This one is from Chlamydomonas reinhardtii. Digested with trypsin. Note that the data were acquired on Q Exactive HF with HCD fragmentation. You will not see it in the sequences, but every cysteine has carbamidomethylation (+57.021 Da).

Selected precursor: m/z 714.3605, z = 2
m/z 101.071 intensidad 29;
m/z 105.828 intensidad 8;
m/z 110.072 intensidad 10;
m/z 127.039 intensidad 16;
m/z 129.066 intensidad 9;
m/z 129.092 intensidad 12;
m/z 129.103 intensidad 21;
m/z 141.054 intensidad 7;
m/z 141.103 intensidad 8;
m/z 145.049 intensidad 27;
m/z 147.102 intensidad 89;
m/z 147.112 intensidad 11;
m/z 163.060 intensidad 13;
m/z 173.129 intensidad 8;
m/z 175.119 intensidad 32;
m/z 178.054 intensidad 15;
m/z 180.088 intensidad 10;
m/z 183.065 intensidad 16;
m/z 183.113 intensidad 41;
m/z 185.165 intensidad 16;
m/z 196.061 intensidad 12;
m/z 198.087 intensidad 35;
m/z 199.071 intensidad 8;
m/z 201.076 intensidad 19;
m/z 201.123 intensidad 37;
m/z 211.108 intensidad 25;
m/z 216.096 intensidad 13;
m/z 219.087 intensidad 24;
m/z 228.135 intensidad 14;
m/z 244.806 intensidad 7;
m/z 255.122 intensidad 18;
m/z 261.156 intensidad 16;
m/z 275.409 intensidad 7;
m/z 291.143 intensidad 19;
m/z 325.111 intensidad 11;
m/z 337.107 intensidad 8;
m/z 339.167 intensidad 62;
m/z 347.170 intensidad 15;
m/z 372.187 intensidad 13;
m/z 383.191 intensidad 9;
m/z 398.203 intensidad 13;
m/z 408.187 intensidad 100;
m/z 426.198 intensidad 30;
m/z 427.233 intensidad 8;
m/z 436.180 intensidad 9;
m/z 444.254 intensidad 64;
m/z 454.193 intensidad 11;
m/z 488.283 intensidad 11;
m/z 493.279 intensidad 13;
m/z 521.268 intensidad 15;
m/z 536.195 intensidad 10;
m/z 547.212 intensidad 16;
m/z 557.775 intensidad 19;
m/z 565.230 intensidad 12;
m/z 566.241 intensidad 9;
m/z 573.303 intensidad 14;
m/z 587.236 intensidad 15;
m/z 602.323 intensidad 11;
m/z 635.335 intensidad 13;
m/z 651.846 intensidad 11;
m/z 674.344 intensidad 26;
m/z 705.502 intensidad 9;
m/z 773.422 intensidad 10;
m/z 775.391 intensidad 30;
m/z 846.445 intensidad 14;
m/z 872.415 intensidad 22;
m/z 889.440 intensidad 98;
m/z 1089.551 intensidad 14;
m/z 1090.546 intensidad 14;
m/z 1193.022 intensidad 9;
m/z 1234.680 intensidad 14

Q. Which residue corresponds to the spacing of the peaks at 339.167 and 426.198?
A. Difference 87.031, in line with serine (S) (residue mass 87.032).

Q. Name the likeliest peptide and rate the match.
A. [-17.0265]-QVQSINTTEPTAR [99%]

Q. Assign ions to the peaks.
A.
408.187 → b4-H2O
889.440 → y8
444.254 → y4
339.167 → b3
183.113 → a2
201.123 → internal SI
198.087 → internal QS-H2O
175.119 → y1
775.391 → y7
426.198 → b4
101.071 → imm. Q
674.344 → y6
211.108 → b2
872.415 → y8-NH3
521.268 → b5-H2O
1090.546 → y10 isotope
573.303 → y5
1089.551 → y10
228.135 → internal VQ
398.203 → a4
216.096 → internal QS
427.233 → y4-NH3
173.129 → internal SI-CO